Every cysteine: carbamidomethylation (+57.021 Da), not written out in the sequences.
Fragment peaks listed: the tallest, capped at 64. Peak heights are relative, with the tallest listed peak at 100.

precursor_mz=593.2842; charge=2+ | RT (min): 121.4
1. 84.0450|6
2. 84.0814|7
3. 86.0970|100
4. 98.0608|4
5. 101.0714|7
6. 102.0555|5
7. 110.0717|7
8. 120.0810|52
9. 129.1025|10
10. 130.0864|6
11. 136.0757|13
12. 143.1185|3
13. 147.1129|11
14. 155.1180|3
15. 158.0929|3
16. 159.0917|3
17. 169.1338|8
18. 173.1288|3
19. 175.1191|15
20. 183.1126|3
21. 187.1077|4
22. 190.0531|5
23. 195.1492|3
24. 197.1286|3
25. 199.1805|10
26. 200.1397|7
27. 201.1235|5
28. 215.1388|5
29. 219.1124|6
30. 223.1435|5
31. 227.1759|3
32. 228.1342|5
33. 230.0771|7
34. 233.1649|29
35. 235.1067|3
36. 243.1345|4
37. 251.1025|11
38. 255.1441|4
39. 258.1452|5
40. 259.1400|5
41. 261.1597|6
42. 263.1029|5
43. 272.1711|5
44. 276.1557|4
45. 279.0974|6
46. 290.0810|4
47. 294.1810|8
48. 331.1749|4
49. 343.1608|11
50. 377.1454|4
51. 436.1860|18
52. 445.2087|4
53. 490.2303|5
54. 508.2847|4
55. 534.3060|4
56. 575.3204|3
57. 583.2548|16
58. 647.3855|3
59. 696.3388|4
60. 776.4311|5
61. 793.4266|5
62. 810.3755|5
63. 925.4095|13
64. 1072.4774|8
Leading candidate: IFDNLFCEK (prob. 99%)
Chemical formula: C54H80N12O16S; Bonds covered: 8 of 8; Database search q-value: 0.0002; Taxon: Caenorhabditis elegans; Neutral mass: 1184.554 Da
Interpreted peaks:
1. 84.0450|6 = E-18 immonium
2. 84.0814|7 = K-17 immonium
3. 86.0970|100 = L/I immonium
4. 98.0608|4 = unknown
5. 101.0714|7 = unknown
6. 102.0555|5 = E immonium
7. 110.0717|7 = unknown
8. 120.0810|52 = F immonium
9. 129.1025|10 = y1-18
10. 130.0864|6 = y1-17
11. 136.0757|13 = unknown
12. 143.1185|3 = unknown
13. 147.1129|11 = y1
14. 155.1180|3 = unknown
15. 158.0929|3 = unknown
16. 159.0917|3 = unknown
17. 169.1338|8 = unknown
18. 173.1288|3 = unknown
19. 175.1191|15 = unknown
20. 183.1126|3 = unknown
21. 187.1077|4 = unknown
22. 190.0531|5 = unknown
23. 195.1492|3 = unknown
24. 197.1286|3 = unknown
25. 199.1805|10 = unknown
26. 200.1397|7 = int(NL-28)
27. 201.1235|5 = unknown
28. 215.1388|5 = unknown
29. 219.1124|6 = unknown
30. 223.1435|5 = unknown
31. 227.1759|3 = unknown
32. 228.1342|5 = int(NL)
33. 230.0771|7 = int(DN)
34. 233.1649|29 = a2
35. 235.1067|3 = int(FD-28)
36. 243.1345|4 = unknown
37. 251.1025|11 = unknown
38. 255.1441|4 = unknown
39. 258.1452|5 = y2-18
40. 259.1400|5 = unknown
41. 261.1597|6 = b2
42. 263.1029|5 = int(FD)
43. 272.1711|5 = unknown
44. 276.1557|4 = y2
45. 279.0974|6 = unknown
46. 290.0810|4 = int(CE)
47. 294.1810|8 = unknown
48. 331.1749|4 = unknown
49. 343.1608|11 = int(DNL)
50. 377.1454|4 = int(FDN)
51. 436.1860|18 = y3
52. 445.2087|4 = unknown
53. 490.2303|5 = b4
54. 508.2847|4 = unknown
55. 534.3060|4 = unknown
56. 575.3204|3 = unknown
57. 583.2548|16 = y4
58. 647.3855|3 = unknown
59. 696.3388|4 = y5
60. 776.4311|5 = unknown
61. 793.4266|5 = unknown
62. 810.3755|5 = y6
63. 925.4095|13 = y7
64. 1072.4774|8 = y8

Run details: Organisms in this study: Caenorhabditis elegans and Homo sapiens. Peptides were generated by digestion with trypsin. The spectra come from Q Exactive HF, and fragmentation was by HCD.